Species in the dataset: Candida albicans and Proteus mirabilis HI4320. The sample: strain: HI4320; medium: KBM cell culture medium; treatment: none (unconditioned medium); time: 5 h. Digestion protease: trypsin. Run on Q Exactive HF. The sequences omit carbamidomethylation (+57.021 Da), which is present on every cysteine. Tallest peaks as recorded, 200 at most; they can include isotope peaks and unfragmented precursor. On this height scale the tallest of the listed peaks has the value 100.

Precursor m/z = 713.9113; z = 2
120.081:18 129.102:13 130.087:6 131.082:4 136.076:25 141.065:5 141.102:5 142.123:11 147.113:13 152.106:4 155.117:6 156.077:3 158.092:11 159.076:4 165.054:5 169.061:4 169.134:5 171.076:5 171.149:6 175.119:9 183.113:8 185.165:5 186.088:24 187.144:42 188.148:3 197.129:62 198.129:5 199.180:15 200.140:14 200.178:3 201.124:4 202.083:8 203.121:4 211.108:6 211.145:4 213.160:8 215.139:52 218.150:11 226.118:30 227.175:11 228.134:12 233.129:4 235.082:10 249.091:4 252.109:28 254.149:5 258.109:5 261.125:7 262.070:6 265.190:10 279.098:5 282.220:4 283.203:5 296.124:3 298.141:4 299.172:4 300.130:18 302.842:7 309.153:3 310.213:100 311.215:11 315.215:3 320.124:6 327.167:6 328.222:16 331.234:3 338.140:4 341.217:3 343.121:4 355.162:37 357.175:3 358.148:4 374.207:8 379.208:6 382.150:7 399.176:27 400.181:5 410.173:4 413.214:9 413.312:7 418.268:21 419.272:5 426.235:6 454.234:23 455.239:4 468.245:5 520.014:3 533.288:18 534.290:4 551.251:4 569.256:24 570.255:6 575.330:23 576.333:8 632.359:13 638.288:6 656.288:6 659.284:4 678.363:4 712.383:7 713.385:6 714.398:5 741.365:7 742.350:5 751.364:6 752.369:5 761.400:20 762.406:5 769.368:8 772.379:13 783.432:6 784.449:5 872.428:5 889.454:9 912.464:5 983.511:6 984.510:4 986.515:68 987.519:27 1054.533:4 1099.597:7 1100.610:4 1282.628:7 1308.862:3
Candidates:
1. ITILPQEVDSLAK: firm
Molecular formula: C64H111N15O21
Share of listed intensity explained: 48%
Bonds covered: 11 of 12
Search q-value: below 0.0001
From protein: Chaperone SurA (surA, B4F2I0)
Neutral mass: 1425.808 Da
Residues whose order the peaks leave open: I1-T2
Peak labels:
ion	m/z
y1	147.113
y2	218.150
y3	331.234
y4	418.268
y5	533.288
y6	632.359
y7	761.400
y8	889.454
y9	986.515
y10	1099.597
b2	215.139
b3	328.222
y1-H2O	129.102
y1-NH3	130.087
y2-H2O	200.140
y2-NH3	201.124
y8-NH3	872.428
b2-H2O	197.129
b3-H2O	310.213
a2	187.144
int. PQE	355.162
int. QEV	357.175
int. LPQE	468.245
int. PQEVD	569.256
int. PQEVDS	656.288
a2 isotope	188.148
b3-H2O isotope	311.215
y4 isotope	419.272
y5 isotope	534.290
int. PQEVD isotope	570.255
y7 isotope	762.406
y9 isotope	987.519
Probable co-eluting peptide: NANLIVVMGGNAAEAHPVGFR/3 at m/z 713.04, with y1 175.119, b2 186.088, b3 300.130, y3 379.208, b4 413.214, y5 575.330, y6 712.383, y8 912.464, y13 1282.628